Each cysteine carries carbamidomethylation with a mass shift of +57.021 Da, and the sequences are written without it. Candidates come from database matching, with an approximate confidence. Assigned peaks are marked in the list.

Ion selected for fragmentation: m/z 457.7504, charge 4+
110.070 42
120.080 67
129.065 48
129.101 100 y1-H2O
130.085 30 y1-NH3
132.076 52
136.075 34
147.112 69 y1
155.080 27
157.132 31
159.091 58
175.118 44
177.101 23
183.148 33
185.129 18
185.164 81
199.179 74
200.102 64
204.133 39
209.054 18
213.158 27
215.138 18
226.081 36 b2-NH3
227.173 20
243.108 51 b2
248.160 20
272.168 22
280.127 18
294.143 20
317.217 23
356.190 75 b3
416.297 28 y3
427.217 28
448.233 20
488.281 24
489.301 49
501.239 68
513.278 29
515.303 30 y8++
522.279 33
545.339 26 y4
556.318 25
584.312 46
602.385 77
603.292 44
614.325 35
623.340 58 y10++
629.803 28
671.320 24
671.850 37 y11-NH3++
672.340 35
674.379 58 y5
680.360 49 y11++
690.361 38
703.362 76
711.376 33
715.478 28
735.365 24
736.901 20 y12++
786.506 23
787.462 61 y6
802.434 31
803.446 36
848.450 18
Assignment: NQILNSENKLQ(+0.98)ELRK 95%
Modified residues: deamidation on Q11
Formula: C77H134N24O27
Calculated mass: 1826.9850 Da
Bond coverage: 10 of 14
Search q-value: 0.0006
Stretches of unproven order: N1-Q2, S6-E7, N8-K9, L13-R14

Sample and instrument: Peptides were generated by digestion with trypsin. Instrument used: Orbitrap Exploris 480. Fragmentation used: HCD.